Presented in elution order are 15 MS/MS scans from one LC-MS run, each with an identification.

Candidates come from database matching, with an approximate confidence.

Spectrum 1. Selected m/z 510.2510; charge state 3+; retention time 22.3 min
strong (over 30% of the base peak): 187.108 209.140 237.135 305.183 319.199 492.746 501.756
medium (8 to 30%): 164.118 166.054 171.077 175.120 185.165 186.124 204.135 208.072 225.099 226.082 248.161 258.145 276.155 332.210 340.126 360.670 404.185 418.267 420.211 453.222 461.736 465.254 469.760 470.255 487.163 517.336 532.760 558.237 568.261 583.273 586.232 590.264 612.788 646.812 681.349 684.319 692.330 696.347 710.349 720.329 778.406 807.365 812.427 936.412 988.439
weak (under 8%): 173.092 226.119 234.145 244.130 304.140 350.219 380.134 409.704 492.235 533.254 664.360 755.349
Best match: HVLDKESHYDTGK
Reliability: 99%
Other contenders: none in contention
Matched intensity: 49%; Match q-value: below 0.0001
Peak identities:
- 204.135: y2+ +GK
- 305.183: y3+ +T
- 420.211: y4+ +D
- 583.273: y5+ +Y
- 720.329: y6+ +H
- 360.670: y6++
- 807.365: y7+ +S
- 404.185: y7++
- 936.412: y8+ +E
- 532.760: y9++ +K
- 590.264: y10++ +D
- 646.812: y11++ +L
- 696.347: y12++ +V
- 237.135: b2+ +HV
- 350.219: b3+ +L
- 465.254: b4+ +D
- 612.788: b10++
- 186.124: y2-H2O+
- 187.108: y2-NH3+
- 332.210: b3-H2O+
- 209.140: a2+
- 225.099: SH internal
- 244.130: DK internal
- 258.145: KE internal

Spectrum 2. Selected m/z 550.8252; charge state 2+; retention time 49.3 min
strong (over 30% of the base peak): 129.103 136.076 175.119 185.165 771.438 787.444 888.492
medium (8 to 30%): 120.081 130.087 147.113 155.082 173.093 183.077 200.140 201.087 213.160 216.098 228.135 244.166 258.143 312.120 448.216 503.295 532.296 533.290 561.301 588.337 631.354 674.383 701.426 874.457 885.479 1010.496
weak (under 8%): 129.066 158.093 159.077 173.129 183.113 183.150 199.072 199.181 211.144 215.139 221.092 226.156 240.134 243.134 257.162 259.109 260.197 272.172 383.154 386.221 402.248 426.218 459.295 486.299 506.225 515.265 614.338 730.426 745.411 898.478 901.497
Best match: VITGVQTINR
Reliability: 99%
Other contenders: none in contention
Matched intensity: 36%; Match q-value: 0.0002; Protein's organism: Bombyx mori
Peak identities:
- 175.119: y1+ +R
- 402.248: y3+ +IN
- 503.295: y4+ +T
- 631.354: y5+ +Q
- 730.426: y6+ +V
- 787.444: y7+ +G
- 888.492: y8+ +T
- 213.160: b2+ +VI
- 158.093: y1-NH3+
- 185.165: a2+
- 240.134: TGV-H2O internal
- 258.143: TGV internal

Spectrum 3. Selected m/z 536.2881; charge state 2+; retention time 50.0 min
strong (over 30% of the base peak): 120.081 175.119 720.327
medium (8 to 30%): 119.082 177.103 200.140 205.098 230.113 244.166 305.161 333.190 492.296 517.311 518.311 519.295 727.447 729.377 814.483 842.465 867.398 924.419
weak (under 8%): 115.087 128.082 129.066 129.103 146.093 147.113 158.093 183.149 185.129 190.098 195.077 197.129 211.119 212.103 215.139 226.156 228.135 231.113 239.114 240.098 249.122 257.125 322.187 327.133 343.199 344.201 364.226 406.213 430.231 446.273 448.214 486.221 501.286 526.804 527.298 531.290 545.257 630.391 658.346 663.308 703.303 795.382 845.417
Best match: TQLALDGEPK
Reliability: 90%
Other contenders: none in contention
Matched intensity: 15%; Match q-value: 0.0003
Peak identities:
- 147.113: y1+ +K
- 244.166: y2+ +P
- 430.231: y4+ +GE
- 545.257: y5+ +D
- 658.346: y6+ +L
- 729.377: y7+ +A
- 842.465: y8+ +L
- 230.113: b2+ +TQ
- 343.199: b3+ +L
- 129.103: y1-H2O+
- 226.156: y2-H2O+
- 212.103: b2-H2O+
Apparently also in the isolation window: QQSPIAISAR (2+, m/z 535.80): y1+ 175.119, b2+ 257.125, y3+ 333.190, y4+ 446.273, y5+ 517.311, y6+ 630.391, y7+ 727.447, y8+ 814.483

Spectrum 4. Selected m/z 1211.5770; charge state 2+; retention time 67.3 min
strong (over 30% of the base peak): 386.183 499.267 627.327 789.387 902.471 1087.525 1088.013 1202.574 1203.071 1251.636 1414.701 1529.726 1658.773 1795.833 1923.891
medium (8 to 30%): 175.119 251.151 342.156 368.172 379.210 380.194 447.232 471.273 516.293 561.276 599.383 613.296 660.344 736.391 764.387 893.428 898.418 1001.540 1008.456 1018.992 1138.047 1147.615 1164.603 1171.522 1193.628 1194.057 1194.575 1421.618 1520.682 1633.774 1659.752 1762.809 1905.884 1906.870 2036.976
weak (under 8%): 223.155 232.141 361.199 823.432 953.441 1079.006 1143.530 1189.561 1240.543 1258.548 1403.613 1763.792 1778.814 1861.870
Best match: FTHLQHEDYSYVIEVNNTGR
Reliability: 99%
Other contenders: none in contention
Matched intensity: 86%; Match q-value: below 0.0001; Protein's organism: Bombyx mori
Peak identities:
- 175.119: y1+ +R
- 232.141: y2+ +G
- 447.232: y4+ +NT
- 561.276: y5+ +N
- 660.344: y6+ +V
- 789.387: y7+ +E
- 902.471: y8+ +I
- 1001.540: y9+ +V
- 1164.603: y10+ +Y
- 1251.636: y11+ +S
- 1414.701: y12+ +Y
- 1529.726: y13+ +D
- 1658.773: y14+ +E
- 1795.833: y15+ +H
- 898.418: y15++
- 1923.891: y16+ +Q
- 2036.976: y17+ +L
- 1018.992: y17++
- 1087.525: y18++ +H
- 1138.047: y19++ +T
- 386.183: b3+ +FTH
- 499.267: b4+ +L
- 627.327: b5+ +Q
- 764.387: b6+ +H
- 893.428: b7+ +E
- 1008.456: b8+ +D
- 1171.522: b9+ +Y
- 1258.548: b10+ +S
- 1421.618: b11+ +Y
- 1520.682: b12+ +V
- 1633.774: b13+ +I
- 1762.809: b14+ +E
- 1861.870: b15+ +V
- 1778.814: y15-NH3+
- 1905.884: y16-H2O+
- 1906.870: y16-NH3+
- 953.441: y16-H2O++
- 1079.006: y18-NH3++
- 368.172: b3-H2O+
- 1240.543: b10-H2O+
- 1403.613: b11-H2O+
- 471.273: a4+
- 736.391: a6+
- 1143.530: a9+
- 1202.574: precursor-H2O++
- 1203.071: precursor-NH3++
- 223.155: HL-CO internal
- 251.151: HL internal
- 379.210: HLQ internal

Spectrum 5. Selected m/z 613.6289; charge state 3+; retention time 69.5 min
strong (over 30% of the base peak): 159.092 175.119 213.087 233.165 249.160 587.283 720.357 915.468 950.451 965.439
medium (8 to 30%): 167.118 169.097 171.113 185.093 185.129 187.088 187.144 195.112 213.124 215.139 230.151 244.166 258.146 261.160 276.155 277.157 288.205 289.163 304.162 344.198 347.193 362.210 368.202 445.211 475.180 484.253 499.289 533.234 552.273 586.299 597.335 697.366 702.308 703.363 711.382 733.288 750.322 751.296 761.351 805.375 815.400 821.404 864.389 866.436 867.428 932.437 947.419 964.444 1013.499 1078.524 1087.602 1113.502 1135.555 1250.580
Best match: KTPDFDGYGFNLHAEK
Reliability: 90%
Other contenders: none in contention
Matched intensity: 14%; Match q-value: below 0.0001
Peak identities:
- 276.155: y2+ +EK
- 347.193: y3+ +A
- 484.253: y4+ +H
- 597.335: y5+ +L
- 711.382: y6+ +N
- 915.468: y8+ +GF
- 1078.524: y9+ +Y
- 1135.555: y10+ +G
- 1250.580: y11+ +D
- 805.375: y14++ +PDF
- 230.151: b2+ +KT
- 761.351: b7+
- 258.146: y2-H2O+
- 213.124: b2-NH3+

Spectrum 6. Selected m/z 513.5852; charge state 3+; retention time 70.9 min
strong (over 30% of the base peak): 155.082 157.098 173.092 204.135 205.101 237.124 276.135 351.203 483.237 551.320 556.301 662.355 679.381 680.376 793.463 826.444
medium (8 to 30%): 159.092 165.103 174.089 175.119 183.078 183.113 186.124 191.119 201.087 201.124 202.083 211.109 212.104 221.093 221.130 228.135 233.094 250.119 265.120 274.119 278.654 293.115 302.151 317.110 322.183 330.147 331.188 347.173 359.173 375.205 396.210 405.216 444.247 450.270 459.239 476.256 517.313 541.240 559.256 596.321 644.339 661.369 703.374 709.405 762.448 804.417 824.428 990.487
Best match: LNYGTGETFPHFR
Reliability: 90%
Other contenders: none in contention
Matched intensity: 11%; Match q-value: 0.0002; Protein's organism: Bombyx mori
Peak identities:
- 175.119: y1+ +R
- 556.301: y4+ +PHF
- 278.654: y4++
- 703.374: y5+ +F
- 804.417: y6+ +T
- 990.487: y8+ +GE
- 228.135: b2+ +LN
- 211.109: b2-NH3+

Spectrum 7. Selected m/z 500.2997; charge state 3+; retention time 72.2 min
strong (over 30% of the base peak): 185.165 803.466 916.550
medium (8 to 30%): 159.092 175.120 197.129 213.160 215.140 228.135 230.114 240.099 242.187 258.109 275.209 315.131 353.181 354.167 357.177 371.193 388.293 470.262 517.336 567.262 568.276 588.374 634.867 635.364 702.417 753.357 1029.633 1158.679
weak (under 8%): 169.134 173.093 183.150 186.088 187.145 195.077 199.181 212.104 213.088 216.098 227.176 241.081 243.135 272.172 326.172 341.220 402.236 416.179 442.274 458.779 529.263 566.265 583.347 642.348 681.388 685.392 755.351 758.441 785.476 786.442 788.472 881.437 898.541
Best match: LVQEILTNAELKK
Reliability: 99%
Other contenders: none in contention
Matched intensity: 77%; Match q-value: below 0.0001; Protein's organism: Bombyx mori
Peak identities:
- 275.209: y2+ +KK
- 388.293: y3+ +L
- 517.336: y4+ +E
- 588.374: y5+ +A
- 702.417: y6+ +N
- 803.466: y7+ +T
- 402.236: y7++
- 916.550: y8+ +L
- 458.779: y8++
- 1029.633: y9+ +I
- 1158.679: y10+ +E
- 213.160: b2+ +LV
- 341.220: b3+ +Q
- 470.262: b4+ +E
- 583.347: b5+ +I
- 685.392: y6-NH3+
- 786.442: y7-NH3+
- 898.541: y8-H2O+
- 634.867: y11-H2O++
- 635.364: y11-NH3++
- 185.165: a2+
- 186.088: NA internal
- 187.145: LT-CO internal
- 197.129: LT-H2O internal
- 199.181: IL-CO internal
- 215.140: LT internal
- 216.098: TN internal
- 227.176: IL internal
- 228.135: VQ internal
- 230.114: QE-CO internal
- 240.099: QE-H2O internal
- 242.187: LK internal
- 243.135: EI internal
- 258.109: QE internal
- 315.131: NAE internal
- 353.181: QEI-H2O internal
- 357.177: VQE internal
- 371.193: QEI internal
- 416.179: TNAE internal

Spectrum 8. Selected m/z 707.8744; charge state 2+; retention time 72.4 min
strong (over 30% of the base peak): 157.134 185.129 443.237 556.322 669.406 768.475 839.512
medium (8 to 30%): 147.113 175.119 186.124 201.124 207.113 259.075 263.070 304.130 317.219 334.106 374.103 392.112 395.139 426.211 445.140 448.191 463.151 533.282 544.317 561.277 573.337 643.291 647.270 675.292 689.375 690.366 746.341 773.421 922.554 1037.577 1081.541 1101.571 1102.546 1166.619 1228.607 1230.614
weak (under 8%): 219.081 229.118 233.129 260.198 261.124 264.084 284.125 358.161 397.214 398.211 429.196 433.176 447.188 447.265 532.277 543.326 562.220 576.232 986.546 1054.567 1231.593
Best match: AIEDM(ox)AVILPNGR
Reliability: 99%
Other contenders: none in contention
Matched intensity: 61%; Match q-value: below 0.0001; Protein's organism: Bombyx mori
Peak identities:
- 175.119: y1+ +R
- 443.237: y4+ +PNG
- 556.322: y5+ +L
- 669.406: y6+ +I
- 768.475: y7+ +V
- 839.512: y8+ +A
- 986.546: y9+ +M(ox)
- 1101.571: y10+ +D
- 1230.614: y11+ +E
- 185.129: b2+ +AI
- 429.196: b4+ +ED
- 576.232: b5+ +M(ox)
- 647.270: b6+ +A
- 746.341: b7+ +V
- 426.211: y4-NH3+
- 922.554: y9-CH4SO+
- 1037.577: y10-CH4SO+
- 1166.619: y11-CH4SO+
- 157.134: a2+
- 219.081: M(ox)A internal
- 263.070: DM(ox) internal
- 334.106: DM(ox)A internal
- 358.161: IED internal
- 374.103: EDM(ox)-H2O internal
- 392.112: EDM(ox) internal
- 433.176: DM(ox)AV internal
- 463.151: EDM(ox)A internal

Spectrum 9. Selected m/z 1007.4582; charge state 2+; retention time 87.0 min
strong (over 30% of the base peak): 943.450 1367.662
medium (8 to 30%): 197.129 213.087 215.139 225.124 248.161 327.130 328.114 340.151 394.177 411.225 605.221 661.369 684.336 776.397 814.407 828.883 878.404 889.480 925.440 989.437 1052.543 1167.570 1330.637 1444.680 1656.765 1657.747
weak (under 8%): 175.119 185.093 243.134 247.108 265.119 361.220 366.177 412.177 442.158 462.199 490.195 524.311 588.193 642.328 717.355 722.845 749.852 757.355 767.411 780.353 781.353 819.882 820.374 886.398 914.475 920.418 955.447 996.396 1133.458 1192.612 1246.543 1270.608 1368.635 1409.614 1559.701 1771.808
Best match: EIDPDNYDYLDHIYTK
Reliability: 99%
Other contenders: none in contention
Matched intensity: 44%; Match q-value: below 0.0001; Protein's organism: Bombyx mori
Peak identities:
- 248.161: y2+ +TK
- 411.225: y3+ +Y
- 524.311: y4+ +I
- 661.369: y5+ +H
- 776.397: y6+ +D
- 889.480: y7+ +L
- 1052.543: y8+ +Y
- 1167.570: y9+ +D
- 1330.637: y10+ +Y
- 1444.680: y11+ +N
- 722.845: y11++
- 1559.701: y12+ +D
- 780.353: y12++
- 1656.765: y13+ +P
- 828.883: y13++
- 886.398: y14++ +D
- 243.134: b2+ +EI
- 819.882: y13-H2O++
- 820.374: y13-NH3++
- 225.124: b2-H2O+
- 340.151: b3-H2O+
- 215.139: a2+
- 327.130: PDN internal
- 328.114: DPD internal
- 366.177: LDH internal
- 442.158: DPDN internal
- 490.195: PDNY internal
- 605.221: PDNYD internal

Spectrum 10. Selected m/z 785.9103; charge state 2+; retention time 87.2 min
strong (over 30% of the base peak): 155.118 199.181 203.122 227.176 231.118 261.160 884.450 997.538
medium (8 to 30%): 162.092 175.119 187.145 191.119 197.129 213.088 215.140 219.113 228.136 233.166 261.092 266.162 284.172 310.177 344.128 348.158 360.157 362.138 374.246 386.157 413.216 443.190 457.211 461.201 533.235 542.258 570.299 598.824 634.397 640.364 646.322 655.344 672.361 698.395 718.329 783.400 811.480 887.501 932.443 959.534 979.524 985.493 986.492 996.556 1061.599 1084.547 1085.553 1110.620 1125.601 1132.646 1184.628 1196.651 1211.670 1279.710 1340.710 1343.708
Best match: VMETLLTQIEEHK
Reliability: 99%
Other contenders: none in contention
Matched intensity: 35%; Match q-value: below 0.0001
Peak identities:
- 284.172: y2+ +HK
- 413.216: y3+ +E
- 542.258: y4+ +E
- 655.344: y5+ +I
- 783.400: y6+ +Q
- 884.450: y7+ +T
- 997.538: y8+ +L
- 1110.620: y9+ +L
- 1211.670: y10+ +T
- 1340.710: y11+ +E
- 231.118: b2+ +VM
- 360.157: b3+ +E
- 266.162: y2-H2O+
- 979.524: y8-H2O+
- 203.122: a2+
- 344.128: MET-H2O internal
- 362.138: MET internal
Apparently also in the isolation window: LIFAENAIKLM(ox)YK (2+, m/z 785.44): b2+ 227.176, y2+ 310.177, b3+ 374.246, y3+ 457.211, y4+ 570.299, y5+ 698.395, y6+ 811.480, y8+ 996.556, y9+ 1125.601, y11+ 1343.708

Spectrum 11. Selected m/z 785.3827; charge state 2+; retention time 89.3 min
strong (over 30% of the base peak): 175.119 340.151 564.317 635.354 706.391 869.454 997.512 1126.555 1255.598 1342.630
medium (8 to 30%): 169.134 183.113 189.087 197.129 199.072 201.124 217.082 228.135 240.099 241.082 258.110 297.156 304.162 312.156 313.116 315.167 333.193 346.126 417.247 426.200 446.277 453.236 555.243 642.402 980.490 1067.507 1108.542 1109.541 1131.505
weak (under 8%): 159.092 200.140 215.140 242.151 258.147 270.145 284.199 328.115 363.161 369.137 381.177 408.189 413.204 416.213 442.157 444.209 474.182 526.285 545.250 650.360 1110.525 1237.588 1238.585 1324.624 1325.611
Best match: GGLSEEQYAAFLER
Reliability: 99%
Other contenders: none in contention
Matched intensity: 77%; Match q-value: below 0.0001; Protein's organism: Bombyx mori
Peak identities:
- 175.119: y1+ +R
- 304.162: y2+ +E
- 417.247: y3+ +L
- 564.317: y4+ +F
- 635.354: y5+ +A
- 706.391: y6+ +A
- 869.454: y7+ +Y
- 997.512: y8+ +Q
- 1126.555: y9+ +E
- 1255.598: y10+ +E
- 1342.630: y11+ +S
- 228.135: b3+ +GGL
- 315.167: b4+ +S
- 444.209: b5+ +E
- 980.490: y8-NH3+
- 1108.542: y9-H2O+
- 1237.588: y10-H2O+
- 1324.624: y11-H2O+
- 1325.611: y11-NH3+
- 297.156: b4-H2O+
- 426.200: b5-H2O+
- 555.243: b6-H2O+
- 200.140: a3+
- 416.213: a5+
- 183.113: LS-H2O internal
- 189.087: SE-CO internal
- 199.072: SE-H2O internal
- 201.124: LS internal
- 217.082: SE internal
- 240.099: EQ-H2O internal
- 258.110: EQ internal
- 258.147: GLS internal
- 328.115: SEE-H2O internal
- 346.126: SEE internal
- 474.182: SEEQ internal
- 1109.541: y9-H2O+ isotope
- 1238.585: y10-H2O+ isotope

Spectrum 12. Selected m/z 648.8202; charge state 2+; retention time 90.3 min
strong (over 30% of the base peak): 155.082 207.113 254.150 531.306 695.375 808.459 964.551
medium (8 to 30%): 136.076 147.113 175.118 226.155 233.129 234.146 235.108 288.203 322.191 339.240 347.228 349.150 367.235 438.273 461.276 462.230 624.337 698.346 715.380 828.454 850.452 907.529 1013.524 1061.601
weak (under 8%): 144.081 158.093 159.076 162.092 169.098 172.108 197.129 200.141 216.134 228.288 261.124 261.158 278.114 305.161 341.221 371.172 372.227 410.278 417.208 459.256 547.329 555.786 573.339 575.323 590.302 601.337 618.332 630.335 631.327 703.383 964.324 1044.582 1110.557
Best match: DAPYFLMSGPAK
Reliability: 90%
Other contenders: none in contention
Matched intensity: 10%; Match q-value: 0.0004; Protein's organism: Bombyx mori
Peak identities:
- 147.113: y1+ +K
- 372.227: y4+ +GPA
- 459.256: y5+ +S
- 590.302: y6+ +M
- 703.383: y7+ +L
- 850.452: y8+ +F
- 1013.524: y9+ +Y
- 1110.557: y10+ +P
- 555.786: y10++
- 200.141: y2-H2O+
- 417.208: y8-NH3++
- 159.076: a2+
- 136.076: Y immonium
Apparently also in the isolation window: SFPGVLAYNISK (2+, m/z 648.35): y2+ 234.146, b2+ 235.108, y3+ 347.228, y4+ 461.276, b6+ 601.337, y5+ 624.337, y6+ 695.375, y7+ 808.459, y8+ 907.529, y9+ 964.551, y10+ 1061.601

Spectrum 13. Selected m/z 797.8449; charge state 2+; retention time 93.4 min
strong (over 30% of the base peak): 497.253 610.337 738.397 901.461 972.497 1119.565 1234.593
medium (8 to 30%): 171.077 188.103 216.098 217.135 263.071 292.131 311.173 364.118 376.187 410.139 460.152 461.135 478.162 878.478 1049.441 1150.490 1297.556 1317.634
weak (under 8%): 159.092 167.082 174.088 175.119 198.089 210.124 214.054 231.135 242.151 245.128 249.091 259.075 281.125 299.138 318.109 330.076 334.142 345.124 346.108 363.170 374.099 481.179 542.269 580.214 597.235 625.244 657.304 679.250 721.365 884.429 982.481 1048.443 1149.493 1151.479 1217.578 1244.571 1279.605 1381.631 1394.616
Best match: NSPFTFEDDGFYR
Reliability: 90%
Other contenders: none in contention
Matched intensity: 5%; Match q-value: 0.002; Protein's organism: Bombyx mori
Peak identities:
- 175.119: y1+ +R
- 542.269: y4+ +GFY
- 657.304: y5+ +D
- 1048.443: y8+ +FED
- 1149.493: y9+ +T
- 299.138: b3+ +NSP
- 281.125: b3-H2O+
- 174.088: a2+

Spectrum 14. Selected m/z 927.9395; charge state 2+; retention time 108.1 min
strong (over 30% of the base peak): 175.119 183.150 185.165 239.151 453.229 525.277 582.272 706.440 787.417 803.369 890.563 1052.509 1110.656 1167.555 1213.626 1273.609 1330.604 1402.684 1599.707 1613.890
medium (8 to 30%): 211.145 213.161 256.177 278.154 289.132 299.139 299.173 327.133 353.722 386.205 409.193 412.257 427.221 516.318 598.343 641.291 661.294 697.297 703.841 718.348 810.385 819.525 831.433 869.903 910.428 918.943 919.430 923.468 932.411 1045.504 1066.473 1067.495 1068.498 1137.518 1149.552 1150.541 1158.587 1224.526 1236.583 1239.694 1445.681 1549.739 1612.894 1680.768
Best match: VRGPDYDELLDEFMR
Reliability: 99%
Other contenders: none in contention
Matched intensity: 48%; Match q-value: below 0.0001; Protein's organism: Bombyx mori
Peak identities:
- 175.119: y1+ +R
- 453.229: y3+ +FM
- 582.272: y4+ +E
- 697.297: y5+ +D
- 810.385: y6+ +L
- 923.468: y7+ +L
- 1052.509: y8+ +E
- 1330.604: y10+ +YD
- 1599.707: y13+ +GPD
- 256.177: b2+ +VR
- 525.277: b5+ +GPD
- 803.369: b7+ +YD
- 932.411: b8+ +E
- 1045.504: b9+ +L
- 1158.587: b10+ +L
- 1273.609: b11+ +D
- 1549.739: b13+ +EF
- 1680.768: b14+ +M
- 289.132: y2-NH3+
- 869.903: y14-NH3++
- 239.151: b2-NH3+
- 918.943: precursor-H2O++
- 919.430: precursor-NH3++

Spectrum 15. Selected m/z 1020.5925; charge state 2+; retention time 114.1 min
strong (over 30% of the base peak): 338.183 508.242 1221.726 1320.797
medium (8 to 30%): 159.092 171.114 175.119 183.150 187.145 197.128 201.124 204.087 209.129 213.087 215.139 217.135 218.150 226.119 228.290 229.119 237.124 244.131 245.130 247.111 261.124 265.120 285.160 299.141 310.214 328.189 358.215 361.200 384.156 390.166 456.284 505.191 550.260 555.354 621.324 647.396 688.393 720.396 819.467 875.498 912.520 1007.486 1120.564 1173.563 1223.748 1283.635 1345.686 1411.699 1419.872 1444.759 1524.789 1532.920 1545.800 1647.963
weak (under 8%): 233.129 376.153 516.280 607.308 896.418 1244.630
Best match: TYKDIVVPLVSHLIDSLK
Reliability: 90%
Other contenders: none in contention
Matched intensity: 40%; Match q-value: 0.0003
Peak identities:
- 912.520: y8+
- 1221.726: y11+ +PLV
- 1320.797: y12+ +V
- 1419.872: y13+ +V
- 1647.963: y15+ +DI
- 265.120: b2+ +TY
- 508.242: b4+ +KD
- 621.324: b5+ +I
- 720.396: b6+ +V
- 819.467: b7+ +V
- 247.111: b2-H2O+
- 237.124: a2+
- 310.214: VPL internal
- 328.189: DIV internal
- 338.183: SHL internal
- 456.284: KDIV internal
Apparently also in the isolation window: YYGITVTDDNLVVIDWR (2+, m/z 1021.52): y1+ 175.119, y2+ 361.200, b3+ 384.156, y10+ 1244.630, y11+ 1345.686, y12+ 1444.759, y13+ 1545.800

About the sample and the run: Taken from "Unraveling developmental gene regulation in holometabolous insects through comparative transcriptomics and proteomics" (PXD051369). The sample material stems from Bombyx mori. Sample details: material: whole animal; time: pupa, day 3 post-pupation; stage: pupa. The peptides result from digestion with trypsin. Setup: Orbitrap Exploris 480, HCD.